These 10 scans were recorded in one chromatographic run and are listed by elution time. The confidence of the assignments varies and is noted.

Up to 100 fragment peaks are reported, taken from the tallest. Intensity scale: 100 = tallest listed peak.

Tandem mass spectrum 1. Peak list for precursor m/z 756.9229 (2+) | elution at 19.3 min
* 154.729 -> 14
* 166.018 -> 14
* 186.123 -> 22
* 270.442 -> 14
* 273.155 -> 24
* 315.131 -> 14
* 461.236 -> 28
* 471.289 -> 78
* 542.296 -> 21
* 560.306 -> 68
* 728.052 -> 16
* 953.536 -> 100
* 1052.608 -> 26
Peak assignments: [(471.289, "y5"), (953.536, "y10"), (1052.608, "y11"), (461.236, "b5"), (560.306, "b6"), (315.131, "b4-18"), (542.296, "b6-18"), (186.123, "internal GK"), (273.155, "internal SGK")]
Sequence: TSSGKVPVNATPGAVK (uncertain)

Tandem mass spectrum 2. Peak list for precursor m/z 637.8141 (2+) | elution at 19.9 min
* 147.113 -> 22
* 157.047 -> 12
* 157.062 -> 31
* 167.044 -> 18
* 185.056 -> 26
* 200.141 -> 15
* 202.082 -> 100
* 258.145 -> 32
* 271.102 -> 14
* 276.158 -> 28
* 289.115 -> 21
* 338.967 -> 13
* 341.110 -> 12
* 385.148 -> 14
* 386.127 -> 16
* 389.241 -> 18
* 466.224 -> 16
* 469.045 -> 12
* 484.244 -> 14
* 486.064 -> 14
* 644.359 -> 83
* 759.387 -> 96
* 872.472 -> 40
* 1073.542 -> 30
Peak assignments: [(147.113, "y1"), (276.158, "y2"), (389.241, "y3"), (644.359, "y6"), (759.387, "y7"), (872.472, "y8"), (1073.542, "y10"), (202.082, "b2"), (289.115, "b3"), (258.145, "y2-18"), (185.056, "b2-17"), (271.102, "b3-18"), (385.148, "b4-18"), (386.127, "b4-17")]
Sequence: SNSNIDGPTIEK (secure)
Calculated mass: 1273.6150 Da | Precursor mass error: -1.1 ppm | Explained intensity: 77% | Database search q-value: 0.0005 | Residues the ladder does not order: S1-N2, G7-T9

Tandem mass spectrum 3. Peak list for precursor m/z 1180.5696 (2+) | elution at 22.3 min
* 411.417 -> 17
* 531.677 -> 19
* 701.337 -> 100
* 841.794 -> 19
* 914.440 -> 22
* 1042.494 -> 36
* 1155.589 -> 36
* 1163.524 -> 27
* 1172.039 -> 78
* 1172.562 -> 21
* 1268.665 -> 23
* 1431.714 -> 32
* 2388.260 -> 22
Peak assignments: [(701.337, "y6"), (914.440, "y8"), (1042.494, "y9"), (1155.589, "y10"), (1268.665, "y11"), (1431.714, "y12"), (1172.039, "prec-17^2")]
Sequence: QNNENSNKYIIQNVPNNNSR (probable)
Calculated mass: 2359.1265 Da | Precursor mass error: -0.8 ppm | Explained intensity: 72% | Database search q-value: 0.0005 | Residues the ladder does not order: Q1-K8, N13-V14, P15-R20

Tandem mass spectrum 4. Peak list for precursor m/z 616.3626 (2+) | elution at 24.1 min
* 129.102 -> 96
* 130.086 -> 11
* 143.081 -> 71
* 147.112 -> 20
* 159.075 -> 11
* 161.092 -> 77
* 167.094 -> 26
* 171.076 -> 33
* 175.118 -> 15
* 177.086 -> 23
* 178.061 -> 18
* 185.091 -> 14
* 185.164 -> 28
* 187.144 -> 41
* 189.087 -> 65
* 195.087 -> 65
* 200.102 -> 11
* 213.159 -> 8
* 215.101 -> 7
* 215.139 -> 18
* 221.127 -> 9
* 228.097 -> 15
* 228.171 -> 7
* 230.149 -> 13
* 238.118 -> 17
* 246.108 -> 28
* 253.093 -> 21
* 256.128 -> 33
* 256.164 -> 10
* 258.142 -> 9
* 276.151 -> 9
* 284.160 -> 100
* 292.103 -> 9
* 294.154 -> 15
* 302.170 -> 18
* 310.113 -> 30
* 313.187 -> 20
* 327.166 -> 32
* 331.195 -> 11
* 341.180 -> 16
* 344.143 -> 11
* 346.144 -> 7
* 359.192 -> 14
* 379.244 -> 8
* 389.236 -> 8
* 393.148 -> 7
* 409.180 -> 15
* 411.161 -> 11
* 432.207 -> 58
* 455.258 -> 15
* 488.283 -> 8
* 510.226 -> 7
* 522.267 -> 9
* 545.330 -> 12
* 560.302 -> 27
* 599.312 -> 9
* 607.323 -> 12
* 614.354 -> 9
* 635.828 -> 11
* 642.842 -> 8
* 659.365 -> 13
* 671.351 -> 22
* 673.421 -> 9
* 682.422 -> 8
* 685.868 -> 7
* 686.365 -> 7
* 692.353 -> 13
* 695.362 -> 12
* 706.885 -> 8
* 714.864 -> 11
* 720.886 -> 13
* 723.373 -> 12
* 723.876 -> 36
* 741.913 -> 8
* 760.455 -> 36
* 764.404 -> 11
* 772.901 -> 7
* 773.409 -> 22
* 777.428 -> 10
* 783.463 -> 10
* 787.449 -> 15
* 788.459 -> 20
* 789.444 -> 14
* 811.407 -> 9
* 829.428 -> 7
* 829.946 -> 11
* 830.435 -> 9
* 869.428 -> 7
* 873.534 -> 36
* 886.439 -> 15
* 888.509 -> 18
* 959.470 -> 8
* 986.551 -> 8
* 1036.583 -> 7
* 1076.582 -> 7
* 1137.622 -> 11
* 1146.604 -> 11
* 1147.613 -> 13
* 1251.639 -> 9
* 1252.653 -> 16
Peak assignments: [(147.112, "y1"), (276.151, "y2"), (389.236, "y3"), (545.330, "y5"), (673.421, "y6"), (760.455, "y7"), (873.534, "y8"), (246.108, "b3"), (359.192, "b4"), (129.102, "y1-18"), (130.086, "y1-17"), (258.142, "y2-18"), (228.097, "b3-18"), (341.180, "b4-18"), (331.195, "a4")]
Sequence: SGTIISKGVLEK (probable)
Calculated mass: 1230.7184 Da | Precursor mass error: -6.3 ppm | Explained intensity: 18% | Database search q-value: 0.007 | Residues the ladder does not order: S1-T3, G8-V9

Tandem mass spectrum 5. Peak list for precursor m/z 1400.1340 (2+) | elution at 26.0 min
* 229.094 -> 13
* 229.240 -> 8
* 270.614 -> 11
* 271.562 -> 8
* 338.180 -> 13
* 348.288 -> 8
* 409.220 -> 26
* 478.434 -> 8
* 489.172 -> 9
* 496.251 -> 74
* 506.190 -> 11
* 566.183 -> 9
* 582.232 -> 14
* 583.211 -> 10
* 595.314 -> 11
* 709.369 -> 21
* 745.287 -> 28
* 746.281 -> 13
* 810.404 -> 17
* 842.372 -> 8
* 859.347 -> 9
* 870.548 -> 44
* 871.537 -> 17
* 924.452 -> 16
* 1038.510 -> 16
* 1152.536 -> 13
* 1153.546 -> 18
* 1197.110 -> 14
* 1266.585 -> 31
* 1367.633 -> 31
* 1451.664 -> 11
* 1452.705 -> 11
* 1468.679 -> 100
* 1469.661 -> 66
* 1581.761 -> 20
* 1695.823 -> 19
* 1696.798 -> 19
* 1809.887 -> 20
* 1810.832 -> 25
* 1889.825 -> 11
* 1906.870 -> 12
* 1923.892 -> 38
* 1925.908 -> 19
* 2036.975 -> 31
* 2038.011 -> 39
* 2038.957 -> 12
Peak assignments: [(338.180, "y2"), (409.220, "y3"), (496.251, "y4"), (595.314, "y5"), (709.369, "y6"), (810.404, "y7"), (924.452, "y8"), (1038.510, "y9"), (1152.536, "y10"), (1266.585, "y11"), (1367.633, "y12"), (1468.679, "y13"), (1581.761, "y14"), (1695.823, "y15"), (1923.892, "y17"), (2036.975, "y18"), (1451.664, "y13-17"), (1906.870, "y17-17"), (582.232, "b5-18"), (583.211, "b5-17"), (745.287, "b6-18"), (746.281, "b6-17"), (859.347, "b7-17"), (229.094, "internal NN"), (1153.546, "y10 M+1")]
Sequence: EQNNNYLNNNITTNNNNTNVSAYR (secure)
Calculated mass: 2798.2604 Da | Precursor mass error: -2.5 ppm | Explained intensity: 61% | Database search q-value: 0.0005 | Residues the ladder does not order: E1-Y6, Y23-R24

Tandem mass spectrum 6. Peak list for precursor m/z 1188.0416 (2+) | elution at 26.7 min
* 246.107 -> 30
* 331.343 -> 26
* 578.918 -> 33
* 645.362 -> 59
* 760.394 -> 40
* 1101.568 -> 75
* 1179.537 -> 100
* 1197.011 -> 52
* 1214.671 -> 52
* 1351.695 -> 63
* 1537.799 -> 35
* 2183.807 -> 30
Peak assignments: [(645.362, "y6"), (760.394, "y7"), (1101.568, "y10"), (1214.671, "y11"), (1351.695, "y12"), (1537.799, "y14"), (1179.537, "prec-17^2")]
Sequence: NSYNNNMGEHINNIDITAGQR (probable)
Calculated mass: 2374.0720 Da | Precursor mass error: -1.4 ppm | Explained intensity: 71% | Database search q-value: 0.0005 | Residues the ladder does not order: N1-M7, G8-E9, N12-I14, I16-R21

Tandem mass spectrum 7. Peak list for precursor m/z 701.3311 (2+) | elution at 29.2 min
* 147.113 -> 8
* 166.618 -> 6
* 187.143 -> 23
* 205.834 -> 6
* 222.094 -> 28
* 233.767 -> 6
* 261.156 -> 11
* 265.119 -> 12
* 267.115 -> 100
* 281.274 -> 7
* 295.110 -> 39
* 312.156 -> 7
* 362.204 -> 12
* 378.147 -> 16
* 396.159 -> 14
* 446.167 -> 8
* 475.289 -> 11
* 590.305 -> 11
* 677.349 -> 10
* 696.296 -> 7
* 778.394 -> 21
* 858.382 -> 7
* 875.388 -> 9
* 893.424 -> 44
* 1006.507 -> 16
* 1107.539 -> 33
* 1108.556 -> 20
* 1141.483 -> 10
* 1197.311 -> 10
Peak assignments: [(147.113, "y1"), (261.156, "y2"), (362.204, "y3"), (475.289, "y4"), (677.349, "y6"), (778.394, "y7"), (893.424, "y8"), (1006.507, "y9"), (295.110, "b2"), (396.159, "b3"), (378.147, "b3-18"), (267.115, "a2"), (265.119, "internal YT")]
Sequence: MYTIDTSDLTNK (secure)
Calculated mass: 1400.6493 Da | Precursor mass error: -1.2 ppm | Explained intensity: 61% | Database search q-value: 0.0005 | Residues the ladder does not order: M1-Y2, S7-D8

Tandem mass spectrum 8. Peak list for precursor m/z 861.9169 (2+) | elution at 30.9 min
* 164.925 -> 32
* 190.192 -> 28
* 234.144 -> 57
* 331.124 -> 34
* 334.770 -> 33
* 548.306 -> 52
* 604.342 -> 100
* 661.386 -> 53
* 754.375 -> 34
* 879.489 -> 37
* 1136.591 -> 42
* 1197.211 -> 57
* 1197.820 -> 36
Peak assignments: [(234.144, "y2"), (548.306, "y5"), (661.386, "y6"), (879.489, "y8"), (1136.591, "y10"), (331.124, "b3")]
Sequence: DNTQQQEAFLSNISK (probable)
Calculated mass: 1721.8220 Da | Precursor mass error: -1.6 ppm | Explained intensity: 46% | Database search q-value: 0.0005 | Residues the ladder does not order: D1-T3, Q6-E7, A8-F9, S11-I13, S14-K15

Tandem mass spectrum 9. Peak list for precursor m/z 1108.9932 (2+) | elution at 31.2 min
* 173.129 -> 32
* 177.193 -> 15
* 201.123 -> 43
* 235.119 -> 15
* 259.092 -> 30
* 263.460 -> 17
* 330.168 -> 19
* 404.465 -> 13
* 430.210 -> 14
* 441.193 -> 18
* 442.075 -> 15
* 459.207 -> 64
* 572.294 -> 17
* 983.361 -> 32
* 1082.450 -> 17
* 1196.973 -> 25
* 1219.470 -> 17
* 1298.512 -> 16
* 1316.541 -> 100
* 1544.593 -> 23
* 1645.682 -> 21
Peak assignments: [(983.361, "y8"), (1219.470, "y10"), (1316.541, "y11"), (1645.682, "y14"), (201.123, "b2"), (330.168, "b3"), (459.207, "b4"), (572.294, "b5"), (1298.512, "y11-18"), (441.193, "b4-18"), (173.129, "a2"), (235.119, "internal PH"), (259.092, "internal EE")]
Sequence: SIEEITDLPHVDNSDNC(cam)MK (probable)
Calculated mass: 2215.9725 Da | Precursor mass error: -0.3 ppm | Explained intensity: 75% | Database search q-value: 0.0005 | Residues the ladder does not order: S1-I2, T6-L8, H10-V11, D12-K19

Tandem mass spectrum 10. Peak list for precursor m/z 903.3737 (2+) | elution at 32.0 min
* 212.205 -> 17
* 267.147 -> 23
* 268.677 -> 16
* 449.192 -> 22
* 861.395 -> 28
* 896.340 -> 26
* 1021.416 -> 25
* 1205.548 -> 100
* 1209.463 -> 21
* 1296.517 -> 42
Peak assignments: [(449.192, "y3"), (861.395, "y7"), (1021.416, "y8"), (1209.463, "y10"), (1296.517, "y11"), (267.147, "a2")]
Sequence: FFNTSGMC(cam)PLSDNC(cam)R (probable)
Calculated mass: 1804.7331 Da | Precursor mass error: -0.1 ppm | Explained intensity: 50% | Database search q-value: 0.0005 | Residues the ladder does not order: F1-T4, G6-M7, P9-D12, N13-R15

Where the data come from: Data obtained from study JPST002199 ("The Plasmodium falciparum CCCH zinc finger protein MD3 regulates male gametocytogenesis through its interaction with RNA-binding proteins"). Experimental condition: organism: Plasmodium falciparum. The digesting enzyme was trypsin. Ion dissociation was performed by HCD.